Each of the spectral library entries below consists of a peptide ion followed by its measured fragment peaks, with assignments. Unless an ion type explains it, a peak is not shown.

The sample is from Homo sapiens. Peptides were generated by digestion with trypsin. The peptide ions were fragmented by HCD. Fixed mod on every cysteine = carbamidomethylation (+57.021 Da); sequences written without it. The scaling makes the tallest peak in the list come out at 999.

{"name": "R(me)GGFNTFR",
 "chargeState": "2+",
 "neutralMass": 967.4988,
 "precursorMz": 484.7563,
 "msms": {"74.061": [167, "imm T"], "87.056": [62, "imm N"], "112.087": [140, "imm R-NH3"], "120.081": [827, "imm F"], "158.093": [299, "y1-NH3"], "175.119": [963, "y1"], "305.160": [205, "y2-NH3"], "315.162": [90, "b6-H2O²⁺"], "322.187": [62, "y2"], "324.168": [33, "b6²⁺"], "432.234": [119, "b4"], "475.752": [108, "prec-H2O²⁺"], "476.243": [999, "prec-NH3²⁺"], "520.252": [74, "y4-NH3"], "537.281": [67, "y4"], "546.277": [223, "b5"], "619.328": [185, "a6"], "629.316": [108, "b6-H2O"], "630.304": [90, "b6-NH3"], "647.324": [370, "b6"], "741.373": [138, "y6"], "766.396": [240, "a7"], "794.394": [257, "b7"], "798.389": [383, "y7"]}}
Confidence: 99%

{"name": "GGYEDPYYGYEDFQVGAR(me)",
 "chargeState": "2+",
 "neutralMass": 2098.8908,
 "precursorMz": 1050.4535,
 "msms": {"189.135": [24, "y1"], "233.129": [98, "internal-PY-CO"], "261.123": [123, "internal-PY"], "278.112": [103, "b3"], "293.112": [37, "internal-YE"], "317.192": [126, "y3"], "376.151": [33, "internal-DPY"], "408.139": [36, "internal-YED"], "416.260": [21, "y4"], "424.185": [27, "internal-PYY"], "504.175": [36, "b5-H2O"], "522.184": [88, "b5"], "544.320": [30, "y5"], "619.236": [28, "b6"], "659.802": [25, "y11²⁺"], "691.387": [162, "y6"], "782.304": [141, "b7"], "789.869": [316, "y13²⁺"], "806.413": [127, "y7"], "847.376": [70, "y14²⁺"], "935.459": [235, "y8"], "945.367": [192, "b8"], "1098.523": [176, "y9"], "1138.507": [29, "y10-NH3"], "1155.541": [999, "y10"], "1318.603": [513, "y11"], "1481.671": [137, "y12"], "1578.721": [611, "y13"], "1693.747": [81, "y14"]}}
Confidence: 99%